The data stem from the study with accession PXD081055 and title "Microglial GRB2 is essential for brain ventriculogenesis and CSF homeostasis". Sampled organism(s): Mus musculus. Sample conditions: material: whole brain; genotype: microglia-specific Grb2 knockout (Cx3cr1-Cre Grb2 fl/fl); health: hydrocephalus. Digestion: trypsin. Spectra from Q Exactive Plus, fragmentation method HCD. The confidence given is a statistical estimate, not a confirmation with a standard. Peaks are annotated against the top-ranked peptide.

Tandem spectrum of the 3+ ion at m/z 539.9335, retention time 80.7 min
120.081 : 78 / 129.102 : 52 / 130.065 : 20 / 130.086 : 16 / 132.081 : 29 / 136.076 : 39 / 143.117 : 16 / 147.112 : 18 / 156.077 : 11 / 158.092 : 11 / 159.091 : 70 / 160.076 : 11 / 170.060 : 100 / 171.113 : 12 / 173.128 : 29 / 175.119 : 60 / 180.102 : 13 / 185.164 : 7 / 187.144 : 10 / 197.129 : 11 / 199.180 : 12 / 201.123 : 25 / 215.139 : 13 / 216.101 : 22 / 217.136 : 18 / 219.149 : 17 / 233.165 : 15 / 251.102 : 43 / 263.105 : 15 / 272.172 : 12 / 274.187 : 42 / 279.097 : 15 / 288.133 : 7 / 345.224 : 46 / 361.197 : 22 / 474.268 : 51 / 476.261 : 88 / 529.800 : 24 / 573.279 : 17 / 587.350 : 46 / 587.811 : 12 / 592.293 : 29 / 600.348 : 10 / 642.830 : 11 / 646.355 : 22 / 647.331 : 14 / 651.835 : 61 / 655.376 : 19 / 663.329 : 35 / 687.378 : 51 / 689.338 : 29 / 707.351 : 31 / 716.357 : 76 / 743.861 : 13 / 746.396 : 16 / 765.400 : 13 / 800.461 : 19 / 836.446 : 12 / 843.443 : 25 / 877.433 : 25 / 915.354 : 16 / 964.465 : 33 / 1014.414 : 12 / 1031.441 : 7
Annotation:
y1 +R: 175.12
y3 +GL: 345.22
y4 +E: 474.27
y5 +I: 587.35
y9++: 529.80
y11++ +ED: 651.84
y12++ +E: 716.36
b8: 1031.44
y1-NH3: 158.09
y11-H2O++: 642.83
y12-H2O++: 707.35
b7-NH3: 915.35
b8-NH3: 1014.41
a2: 288.13
immonium W: 159.09
Peptide call: WEEDRDTVIEGLR (0.99)
Elemental formula: C69H108N20O25
Calculated mass: 1616.7794 Da
Error: -0.5 ppm
Intensity explained: 30%
Backbone bonds with an ion: 7 of 12
From protein: 1-acyl-sn-glycerol-3-phosphate acyltransferase gamma (Agpat3, Q9D517)
Position in protein: 148-160
Species: Mus musculus
Order not shown by the fragments: E3-D4, R5-V8, G11-L12